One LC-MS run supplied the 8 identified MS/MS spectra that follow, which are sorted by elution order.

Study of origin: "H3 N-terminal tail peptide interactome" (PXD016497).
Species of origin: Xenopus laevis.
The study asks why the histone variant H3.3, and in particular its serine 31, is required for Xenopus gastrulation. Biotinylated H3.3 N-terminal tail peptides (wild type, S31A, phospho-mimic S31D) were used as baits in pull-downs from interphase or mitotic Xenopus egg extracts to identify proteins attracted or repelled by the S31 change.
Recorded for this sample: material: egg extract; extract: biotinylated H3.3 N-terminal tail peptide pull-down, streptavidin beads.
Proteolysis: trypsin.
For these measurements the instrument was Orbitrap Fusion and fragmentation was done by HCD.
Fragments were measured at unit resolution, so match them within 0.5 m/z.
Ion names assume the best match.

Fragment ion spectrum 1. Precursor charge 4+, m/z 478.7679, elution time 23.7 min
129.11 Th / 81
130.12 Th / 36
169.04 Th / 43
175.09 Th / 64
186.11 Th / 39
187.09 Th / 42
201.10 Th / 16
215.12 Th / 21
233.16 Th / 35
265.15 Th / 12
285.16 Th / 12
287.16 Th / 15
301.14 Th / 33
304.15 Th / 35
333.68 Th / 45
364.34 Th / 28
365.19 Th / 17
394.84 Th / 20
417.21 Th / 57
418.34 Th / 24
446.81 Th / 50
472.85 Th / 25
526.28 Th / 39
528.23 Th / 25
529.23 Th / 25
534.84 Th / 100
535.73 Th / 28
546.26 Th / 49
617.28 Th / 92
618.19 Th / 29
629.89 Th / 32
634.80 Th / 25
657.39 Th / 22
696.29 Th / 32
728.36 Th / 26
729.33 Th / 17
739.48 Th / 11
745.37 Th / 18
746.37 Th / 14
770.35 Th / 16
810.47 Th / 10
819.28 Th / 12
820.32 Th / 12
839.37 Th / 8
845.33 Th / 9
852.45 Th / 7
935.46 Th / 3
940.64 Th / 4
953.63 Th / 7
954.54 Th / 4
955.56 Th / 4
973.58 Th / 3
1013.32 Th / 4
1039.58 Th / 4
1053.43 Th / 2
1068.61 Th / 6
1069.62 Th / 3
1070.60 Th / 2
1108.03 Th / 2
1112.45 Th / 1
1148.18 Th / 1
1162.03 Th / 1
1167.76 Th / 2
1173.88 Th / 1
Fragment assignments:
175.09 y1
304.15 y2
417.21 y3
546.26 y4
617.28 y5
745.37 y6
287.16 b3
852.45 b8
285.16 b8³⁺
953.63 b9
1068.61 b10
534.84 b10²⁺
1167.76 b11
528.23 y4-H2O
529.23 y4-NH3
728.36 y6-NH3
935.46 b9-H2O
739.48 b7 or b14-H2O²⁺
618.19 y5 isotope
954.54 b9 isotope
1069.62 b10 isotope
Rank 1: KTGQKPVLTDVQAELER
How sure: 99%

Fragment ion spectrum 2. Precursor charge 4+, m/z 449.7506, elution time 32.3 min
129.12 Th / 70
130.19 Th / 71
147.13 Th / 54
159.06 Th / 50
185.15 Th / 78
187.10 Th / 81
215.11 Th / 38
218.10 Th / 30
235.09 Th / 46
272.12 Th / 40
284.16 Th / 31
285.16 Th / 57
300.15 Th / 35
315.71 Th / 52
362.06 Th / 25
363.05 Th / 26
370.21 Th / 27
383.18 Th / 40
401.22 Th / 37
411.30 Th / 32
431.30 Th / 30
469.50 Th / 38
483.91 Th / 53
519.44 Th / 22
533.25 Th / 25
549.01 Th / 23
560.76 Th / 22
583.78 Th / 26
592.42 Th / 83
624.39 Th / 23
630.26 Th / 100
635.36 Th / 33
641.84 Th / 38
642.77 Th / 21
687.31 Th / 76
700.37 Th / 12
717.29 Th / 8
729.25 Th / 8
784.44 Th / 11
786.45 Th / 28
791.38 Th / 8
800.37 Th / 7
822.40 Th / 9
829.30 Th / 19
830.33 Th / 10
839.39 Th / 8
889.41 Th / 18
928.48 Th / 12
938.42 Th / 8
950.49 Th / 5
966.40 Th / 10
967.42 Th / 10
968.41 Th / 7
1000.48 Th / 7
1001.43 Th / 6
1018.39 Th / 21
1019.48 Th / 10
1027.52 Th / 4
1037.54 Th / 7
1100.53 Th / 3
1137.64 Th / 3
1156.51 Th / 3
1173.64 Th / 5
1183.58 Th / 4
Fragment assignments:
147.13 y1
218.10 y2
235.09 y4²⁺
370.21 y6²⁺
839.39 y7
967.42 y8
549.01 y9²⁺
1183.58 y10
592.42 y10²⁺
641.84 y11²⁺
300.15 b2
401.22 b3
700.37 b6
829.30 b7
129.12 y1-H2O
950.49 y8-NH3
383.18 b3-H2O
272.12 a2
583.78 y10-NH3²⁺ or y10-H2O²⁺
159.06 imm(W)
830.33 b7 isotope
968.41 y8 isotope
Rank 1: LWTLVSEQTRLNHAK
How sure: 99%

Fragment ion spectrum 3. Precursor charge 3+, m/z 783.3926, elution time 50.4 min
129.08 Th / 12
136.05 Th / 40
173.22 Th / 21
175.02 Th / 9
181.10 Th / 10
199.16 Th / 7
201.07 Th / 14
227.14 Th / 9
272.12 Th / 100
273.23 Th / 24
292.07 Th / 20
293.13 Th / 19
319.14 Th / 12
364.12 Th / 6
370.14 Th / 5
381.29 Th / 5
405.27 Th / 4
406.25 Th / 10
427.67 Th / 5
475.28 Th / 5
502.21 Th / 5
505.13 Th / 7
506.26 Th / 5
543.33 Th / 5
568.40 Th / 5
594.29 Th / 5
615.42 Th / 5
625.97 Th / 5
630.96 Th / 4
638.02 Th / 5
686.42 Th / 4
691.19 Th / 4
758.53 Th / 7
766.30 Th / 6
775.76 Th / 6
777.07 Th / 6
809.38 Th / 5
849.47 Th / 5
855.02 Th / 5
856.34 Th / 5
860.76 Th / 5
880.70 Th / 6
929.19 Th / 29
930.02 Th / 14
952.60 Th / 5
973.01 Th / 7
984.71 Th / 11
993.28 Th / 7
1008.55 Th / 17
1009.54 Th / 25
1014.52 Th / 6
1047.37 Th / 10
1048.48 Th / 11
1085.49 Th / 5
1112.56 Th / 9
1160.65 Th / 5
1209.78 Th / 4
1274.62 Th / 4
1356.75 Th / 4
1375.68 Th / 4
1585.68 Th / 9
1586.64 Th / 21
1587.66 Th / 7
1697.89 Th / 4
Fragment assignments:
175.02 y1
272.12 y2
809.38 y7
405.27 y7²⁺
880.70 y16²⁺
929.19 y17²⁺
201.07 b2
364.12 b3
856.34 b8
370.14 y3-NH3
1112.56 y10-H2O
475.28 b4-NH3
173.22 a2
136.05 imm(Y)
Rank 1: SLYQPIGPHPQHLASMGFDPR
How sure: 90%

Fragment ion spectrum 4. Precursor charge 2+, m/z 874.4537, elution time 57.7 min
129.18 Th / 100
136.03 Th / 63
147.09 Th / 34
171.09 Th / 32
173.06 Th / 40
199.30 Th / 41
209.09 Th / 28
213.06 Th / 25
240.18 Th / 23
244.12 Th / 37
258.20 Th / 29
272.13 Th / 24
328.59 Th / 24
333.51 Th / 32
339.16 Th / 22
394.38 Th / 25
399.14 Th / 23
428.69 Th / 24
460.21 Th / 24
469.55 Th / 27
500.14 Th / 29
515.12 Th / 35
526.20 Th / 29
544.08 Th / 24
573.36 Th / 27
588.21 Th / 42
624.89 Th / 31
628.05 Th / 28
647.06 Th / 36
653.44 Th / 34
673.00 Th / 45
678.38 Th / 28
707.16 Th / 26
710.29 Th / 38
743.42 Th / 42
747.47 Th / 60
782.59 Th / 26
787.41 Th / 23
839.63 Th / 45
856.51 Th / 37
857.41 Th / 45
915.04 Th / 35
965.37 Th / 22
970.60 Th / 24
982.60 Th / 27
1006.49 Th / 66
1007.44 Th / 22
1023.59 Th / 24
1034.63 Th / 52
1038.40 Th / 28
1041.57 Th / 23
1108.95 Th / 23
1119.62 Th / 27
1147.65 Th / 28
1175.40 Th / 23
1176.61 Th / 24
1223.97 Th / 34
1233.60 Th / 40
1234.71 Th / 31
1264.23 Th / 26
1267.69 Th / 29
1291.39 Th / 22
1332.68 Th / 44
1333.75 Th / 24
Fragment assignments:
147.09 y1
460.21 y4
573.36 y5
747.47 y7
1006.49 y9
1119.62 y10
1233.60 y11
1332.68 y12
258.20 b3
515.12 b6
787.41 y15-H2O²⁺
240.18 b3-H2O
399.14 b5-NH3
129.18 a2 or y1-H2O
1007.44 y9 isotope
1234.71 y11 isotope
1333.75 y12 isotope
Rank 1: GVTSAVNLMQSSLQQGK
How sure: 99%

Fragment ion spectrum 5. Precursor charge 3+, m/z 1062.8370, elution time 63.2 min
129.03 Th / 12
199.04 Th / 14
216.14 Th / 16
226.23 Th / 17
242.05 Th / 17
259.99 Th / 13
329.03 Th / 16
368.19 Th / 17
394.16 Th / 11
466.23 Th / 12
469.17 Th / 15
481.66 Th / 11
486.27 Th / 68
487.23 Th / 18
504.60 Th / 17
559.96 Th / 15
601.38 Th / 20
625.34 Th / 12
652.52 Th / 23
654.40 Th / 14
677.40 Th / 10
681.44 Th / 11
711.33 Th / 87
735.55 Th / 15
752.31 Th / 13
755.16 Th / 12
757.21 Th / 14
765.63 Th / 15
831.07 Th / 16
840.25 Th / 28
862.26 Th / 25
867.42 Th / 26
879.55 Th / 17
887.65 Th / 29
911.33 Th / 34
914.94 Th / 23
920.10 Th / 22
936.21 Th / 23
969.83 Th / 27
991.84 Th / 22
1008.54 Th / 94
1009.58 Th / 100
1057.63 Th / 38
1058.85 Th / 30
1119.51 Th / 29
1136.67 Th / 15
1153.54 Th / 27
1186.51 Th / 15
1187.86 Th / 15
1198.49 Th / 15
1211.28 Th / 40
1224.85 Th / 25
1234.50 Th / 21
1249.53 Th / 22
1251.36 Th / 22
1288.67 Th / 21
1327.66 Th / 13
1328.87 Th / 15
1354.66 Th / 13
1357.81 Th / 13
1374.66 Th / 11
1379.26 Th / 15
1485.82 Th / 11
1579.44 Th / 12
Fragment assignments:
486.27 y4
711.33 y6
911.33 y8
1008.54 y9
1136.67 y10
1249.53 y11
625.34 y11²⁺
840.25 y15²⁺
259.99 b3
752.31 b7
867.42 b8
681.44 b12²⁺
920.10 b16²⁺
129.03 y1-H2O
469.17 y4-NH3
1119.51 y10-NH3
831.07 y15-H2O²⁺
242.05 b3-H2O
487.23 y4 isotope
Rank 1: TSAYESIDQHDNFTDNVLQPTVPQPNQK
How sure: 90%

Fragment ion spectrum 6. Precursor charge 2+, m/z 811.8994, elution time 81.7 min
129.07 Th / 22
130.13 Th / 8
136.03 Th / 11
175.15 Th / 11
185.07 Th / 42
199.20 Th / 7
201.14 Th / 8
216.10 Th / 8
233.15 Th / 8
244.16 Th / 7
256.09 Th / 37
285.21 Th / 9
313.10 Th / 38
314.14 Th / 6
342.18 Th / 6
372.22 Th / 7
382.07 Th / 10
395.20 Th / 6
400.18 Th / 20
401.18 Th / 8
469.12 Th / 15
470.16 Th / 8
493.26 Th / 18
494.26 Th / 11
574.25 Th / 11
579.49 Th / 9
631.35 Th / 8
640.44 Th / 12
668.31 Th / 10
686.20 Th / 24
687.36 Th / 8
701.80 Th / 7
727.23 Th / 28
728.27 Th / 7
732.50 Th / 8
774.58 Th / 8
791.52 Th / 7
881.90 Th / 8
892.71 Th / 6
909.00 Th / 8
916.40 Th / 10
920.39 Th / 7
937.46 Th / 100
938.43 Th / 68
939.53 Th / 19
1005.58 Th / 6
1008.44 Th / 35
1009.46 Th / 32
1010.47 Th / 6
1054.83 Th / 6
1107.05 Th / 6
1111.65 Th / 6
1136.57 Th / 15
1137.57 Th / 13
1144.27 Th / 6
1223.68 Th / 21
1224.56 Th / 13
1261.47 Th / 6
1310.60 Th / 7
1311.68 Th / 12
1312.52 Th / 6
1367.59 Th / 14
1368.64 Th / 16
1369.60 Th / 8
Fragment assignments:
175.15 y1
493.26 y4
640.44 y5
727.23 y6
937.46 y8
1008.44 y9
1136.57 y10
1223.68 y11
1310.60 y12
1367.59 y13
185.07 b2
256.09 b3
313.10 b4
400.18 b5
686.20 b8
920.39 y8-NH3
382.07 b5-H2O
668.31 b8-H2O
285.21 a4
372.22 a5
469.12 b6-H2O or y8²⁺
401.18 b5 isotope
687.36 b8 isotope
728.27 y6 isotope
938.43 y8 isotope
1137.57 y10 isotope
1224.56 y11 isotope
Rank 1: [+42.0106]-AAAGSSQAPISFGFNR
How sure: 99%

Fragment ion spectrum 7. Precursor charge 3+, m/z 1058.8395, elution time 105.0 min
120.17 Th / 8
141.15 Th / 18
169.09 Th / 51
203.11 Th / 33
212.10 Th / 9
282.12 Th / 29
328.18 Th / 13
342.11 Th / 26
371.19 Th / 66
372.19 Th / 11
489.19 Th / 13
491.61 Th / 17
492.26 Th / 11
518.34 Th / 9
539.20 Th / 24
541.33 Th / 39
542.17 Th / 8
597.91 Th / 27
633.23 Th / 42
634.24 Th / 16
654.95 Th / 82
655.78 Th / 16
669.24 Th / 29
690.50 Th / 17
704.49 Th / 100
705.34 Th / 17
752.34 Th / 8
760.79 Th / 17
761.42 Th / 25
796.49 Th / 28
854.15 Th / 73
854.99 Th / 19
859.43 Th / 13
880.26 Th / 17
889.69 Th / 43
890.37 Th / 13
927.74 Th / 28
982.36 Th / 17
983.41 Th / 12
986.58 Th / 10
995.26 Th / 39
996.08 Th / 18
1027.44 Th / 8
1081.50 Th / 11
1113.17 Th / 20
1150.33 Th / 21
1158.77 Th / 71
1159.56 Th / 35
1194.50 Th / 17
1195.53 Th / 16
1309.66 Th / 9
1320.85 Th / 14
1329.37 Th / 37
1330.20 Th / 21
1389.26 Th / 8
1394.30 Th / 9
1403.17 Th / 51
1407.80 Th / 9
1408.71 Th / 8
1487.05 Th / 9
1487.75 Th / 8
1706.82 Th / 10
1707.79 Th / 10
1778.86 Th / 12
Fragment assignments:
203.11 y2
371.19 y4
518.34 y5
859.43 y8
982.36 b8
491.61 b8²⁺
1081.50 b9
541.33 b9²⁺
1194.50 b10
597.91 b10²⁺
654.95 b11²⁺
1407.80 b12
704.49 b12²⁺
760.79 b13²⁺
796.49 b14²⁺
1706.82 b15
854.15 b15²⁺
889.69 b16²⁺
995.26 b18²⁺
1158.77 b21²⁺
1329.37 b24²⁺
1487.05 b27²⁺
633.23 y6 or b5
120.17 imm(F)
372.19 y4 isotope
983.41 b8 isotope
1195.53 b10 isotope
1408.71 b12 isotope
1707.79 b15 isotope
Rank 1: REEAFPHDVINVLADAPNPDDPEDFPALA
How sure: 99%

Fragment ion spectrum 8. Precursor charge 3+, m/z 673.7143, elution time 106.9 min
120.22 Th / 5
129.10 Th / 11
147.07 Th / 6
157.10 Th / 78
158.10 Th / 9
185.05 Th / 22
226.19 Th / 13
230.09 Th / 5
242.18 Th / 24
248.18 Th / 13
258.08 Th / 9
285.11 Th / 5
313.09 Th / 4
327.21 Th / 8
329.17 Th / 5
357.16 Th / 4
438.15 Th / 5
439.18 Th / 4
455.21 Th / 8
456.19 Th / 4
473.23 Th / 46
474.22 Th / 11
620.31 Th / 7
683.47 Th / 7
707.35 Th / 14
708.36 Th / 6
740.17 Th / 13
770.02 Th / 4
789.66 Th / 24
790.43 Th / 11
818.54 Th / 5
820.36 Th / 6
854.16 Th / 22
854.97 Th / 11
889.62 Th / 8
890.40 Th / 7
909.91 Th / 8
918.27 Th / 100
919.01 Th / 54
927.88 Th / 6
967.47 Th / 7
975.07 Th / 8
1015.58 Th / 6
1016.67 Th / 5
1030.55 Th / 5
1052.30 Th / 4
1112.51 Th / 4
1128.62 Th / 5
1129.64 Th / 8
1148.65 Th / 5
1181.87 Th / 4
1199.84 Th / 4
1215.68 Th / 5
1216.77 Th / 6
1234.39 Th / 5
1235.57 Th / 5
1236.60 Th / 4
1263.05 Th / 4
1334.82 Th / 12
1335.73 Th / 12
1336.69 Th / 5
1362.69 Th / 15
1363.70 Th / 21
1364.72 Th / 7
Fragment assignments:
147.07 y1
248.18 y2
473.23 y4
620.31 y5
707.35 y6
820.36 y7
967.47 y8
683.47 y11²⁺
740.17 y12²⁺
789.66 y13²⁺
854.16 y14²⁺
889.62 y15²⁺
918.27 y16²⁺
185.05 b2
242.18 b3
313.09 b4
129.10 y1-H2O
230.09 y2-H2O
455.21 y4-H2O
157.10 a2
474.22 y4 isotope
708.36 y6 isotope
Rank 1: ALGAEVLERLFLSFPQTK
How sure: 99%